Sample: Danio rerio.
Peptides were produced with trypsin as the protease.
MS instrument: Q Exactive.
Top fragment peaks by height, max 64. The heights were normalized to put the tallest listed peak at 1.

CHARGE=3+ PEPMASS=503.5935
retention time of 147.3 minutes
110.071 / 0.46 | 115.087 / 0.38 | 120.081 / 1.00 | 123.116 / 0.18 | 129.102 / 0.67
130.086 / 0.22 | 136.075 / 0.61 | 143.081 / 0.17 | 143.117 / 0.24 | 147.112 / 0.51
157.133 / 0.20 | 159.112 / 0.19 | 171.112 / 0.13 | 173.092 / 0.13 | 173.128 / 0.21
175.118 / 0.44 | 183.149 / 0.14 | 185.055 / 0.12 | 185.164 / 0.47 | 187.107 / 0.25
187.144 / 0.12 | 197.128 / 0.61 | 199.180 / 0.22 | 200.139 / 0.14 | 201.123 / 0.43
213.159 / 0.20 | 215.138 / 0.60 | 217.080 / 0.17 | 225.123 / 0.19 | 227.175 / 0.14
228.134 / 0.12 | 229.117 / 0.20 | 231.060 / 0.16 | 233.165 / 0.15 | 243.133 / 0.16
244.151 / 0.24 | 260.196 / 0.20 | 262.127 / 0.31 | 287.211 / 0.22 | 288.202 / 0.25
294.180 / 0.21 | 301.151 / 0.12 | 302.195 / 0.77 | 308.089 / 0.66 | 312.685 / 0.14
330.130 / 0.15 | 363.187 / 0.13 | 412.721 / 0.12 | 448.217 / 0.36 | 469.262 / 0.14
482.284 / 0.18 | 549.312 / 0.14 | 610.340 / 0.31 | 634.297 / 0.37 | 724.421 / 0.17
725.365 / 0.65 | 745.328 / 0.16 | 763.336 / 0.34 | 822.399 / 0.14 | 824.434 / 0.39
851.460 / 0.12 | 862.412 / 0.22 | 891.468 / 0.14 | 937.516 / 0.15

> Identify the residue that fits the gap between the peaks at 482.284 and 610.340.
Observed difference: 128.056. Matching residue: glutamine (Q). Residue mass: 128.059.

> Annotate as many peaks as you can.
175.118,y1 +R
288.202,y2 +L
482.284,y4 +GH
610.340,y5 +Q
725.365,y6 +D
363.187,y6(2+)
824.434,y7 +V
412.721,y7(2+)
937.516,y8 +L
469.262,y8(2+)
243.133,b2 +EL
225.123,b2-18
215.138,a2
330.130,DDV internal
110.071,imm(H)

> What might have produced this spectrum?
1. ELDDVLVDQGHLR	very high, 99%

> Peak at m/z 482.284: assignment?
m/z 482.284 is assigned as y4, that is, the last 4 residues (GHLR), charge 1+.